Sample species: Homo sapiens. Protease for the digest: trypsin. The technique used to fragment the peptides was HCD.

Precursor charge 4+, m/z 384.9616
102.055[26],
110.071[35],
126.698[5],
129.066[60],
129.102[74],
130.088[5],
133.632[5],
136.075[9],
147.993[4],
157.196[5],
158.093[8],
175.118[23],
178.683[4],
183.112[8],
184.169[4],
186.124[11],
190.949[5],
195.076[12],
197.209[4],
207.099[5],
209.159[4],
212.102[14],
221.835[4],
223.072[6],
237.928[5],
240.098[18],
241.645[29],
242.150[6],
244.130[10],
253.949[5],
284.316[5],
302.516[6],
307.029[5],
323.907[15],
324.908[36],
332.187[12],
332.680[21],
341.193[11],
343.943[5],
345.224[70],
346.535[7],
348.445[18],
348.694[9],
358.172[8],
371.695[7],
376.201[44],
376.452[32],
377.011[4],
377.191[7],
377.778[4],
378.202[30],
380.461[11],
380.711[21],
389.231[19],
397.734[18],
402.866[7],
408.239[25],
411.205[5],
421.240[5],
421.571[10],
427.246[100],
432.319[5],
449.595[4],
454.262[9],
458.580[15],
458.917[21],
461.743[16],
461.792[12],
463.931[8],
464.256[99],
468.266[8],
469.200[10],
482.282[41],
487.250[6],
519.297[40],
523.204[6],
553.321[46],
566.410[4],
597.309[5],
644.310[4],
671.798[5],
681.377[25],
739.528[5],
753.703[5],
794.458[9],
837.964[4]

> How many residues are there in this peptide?
Peptide length = 14 residues.

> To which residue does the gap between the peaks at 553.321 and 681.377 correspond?
The step is 128.056; glutamine (Q) has residue mass 128.059 and matches it.

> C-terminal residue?
R = arginine.

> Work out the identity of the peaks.
175.118 y1; 345.224 y3; 482.282 y4; 241.645 y4 2+; 553.321 y5; 681.377 y6; 341.193 y6 2+; 794.458 y7; 397.734 y7 2+; 519.297 y9 2+; 346.535 y9 3+; 389.231 y10 3+; 408.239 y11 3+; 427.246 y12 3+; 158.093 y1-NH3; 332.680 y6-NH3 2+; 240.098 b2-H2O; 102.055 a1; 380.461 prec-H2O 4+; 186.124 int. GK; 242.150 int. LQ; 244.130 int. KD; 358.172 int. GGKD; 110.071 immonium H

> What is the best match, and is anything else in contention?
EQGGKDKLQAHGIR
Match confidence: very strong, 99%

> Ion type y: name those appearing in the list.
y1, y3, y4, y5, y6, y7, y9, y10, y11 and y12.

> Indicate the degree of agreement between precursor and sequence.
Calc. m/z 384.9615, error +0.3 ppm.

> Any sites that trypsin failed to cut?
2, namely after K5 and K7.